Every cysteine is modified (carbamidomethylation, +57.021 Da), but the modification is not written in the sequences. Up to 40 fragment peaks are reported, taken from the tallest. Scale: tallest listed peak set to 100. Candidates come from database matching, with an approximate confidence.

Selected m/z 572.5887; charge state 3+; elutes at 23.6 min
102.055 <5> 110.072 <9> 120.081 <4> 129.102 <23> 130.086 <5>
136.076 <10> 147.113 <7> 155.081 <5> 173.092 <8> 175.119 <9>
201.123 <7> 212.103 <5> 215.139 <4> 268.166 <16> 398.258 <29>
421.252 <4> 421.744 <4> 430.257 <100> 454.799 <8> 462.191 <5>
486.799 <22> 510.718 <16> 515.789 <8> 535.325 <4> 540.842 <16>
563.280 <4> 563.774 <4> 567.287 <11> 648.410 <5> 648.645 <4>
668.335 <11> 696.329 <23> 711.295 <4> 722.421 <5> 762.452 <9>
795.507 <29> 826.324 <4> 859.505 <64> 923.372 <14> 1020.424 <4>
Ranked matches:
1. RSPPEEPPDFCCPK: 90%
PTMs: only the fixed ones; Error: -0.0 ppm; Matched intensity: 26%; Cleavages seen: 6 of 13; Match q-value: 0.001; Species: Homo sapiens; Neutral mass: 1714.744 Da; Order not fixed by the main ion series: R1-E5, F10-P13
Explained peaks: 102.055 Imm-E | 120.081 Imm-F | 129.102 y1-H2O | 130.086 y1-NH3 | 147.113 y1 | 462.191 y7 2+ | 510.718 y8 2+ | 567.287 b5 | 668.335 a6 | 696.329 b6 | 711.295 y5 | 826.324 y6 | 923.372 y7 | 1020.424 y8

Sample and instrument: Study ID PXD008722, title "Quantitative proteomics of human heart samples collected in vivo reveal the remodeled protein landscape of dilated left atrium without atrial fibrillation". Sample source (organism): Homo sapiens. Experimental condition: material: right atrium biopsy; clinical group: mitral valve regurgitation; fraction: 6. Digestion protease: trypsin. Spectra were acquired by HCD fragmentation; the instrument was Q Exactive.